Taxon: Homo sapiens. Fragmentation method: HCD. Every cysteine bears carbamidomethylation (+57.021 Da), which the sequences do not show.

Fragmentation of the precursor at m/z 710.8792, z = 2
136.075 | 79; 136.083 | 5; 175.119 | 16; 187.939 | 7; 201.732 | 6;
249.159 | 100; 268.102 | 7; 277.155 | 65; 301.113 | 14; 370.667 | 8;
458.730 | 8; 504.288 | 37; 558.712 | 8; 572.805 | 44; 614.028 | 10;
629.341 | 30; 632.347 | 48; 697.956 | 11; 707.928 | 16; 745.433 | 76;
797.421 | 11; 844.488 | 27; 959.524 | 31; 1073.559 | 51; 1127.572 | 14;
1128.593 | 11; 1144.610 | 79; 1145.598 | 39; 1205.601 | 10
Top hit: YLANDVIQNSKR
Certainty: 0.99
Modified residues: none
Formula: C61H101N19O20
Calculated mass: 1419.7470 Da
Mass error: -2.2 ppm
Share of listed intensity explained: 82%
Observed mass: 1419.744 Da
Order not fixed by the main ion series: N9-K11
Marked peaks: 175.119 is y1, 504.288 is y4, 632.347 is y5, 745.433 is y6, 844.488 is y7, 959.524 is y8, 1073.559 is y9, 1144.610 is y10, 572.805 is y10 2+, 629.341 is y11 2+, 277.155 is b2, 1127.572 is y10-NH3, 249.159 is a2, 301.113 is int(AND), 136.075 is Imm-Y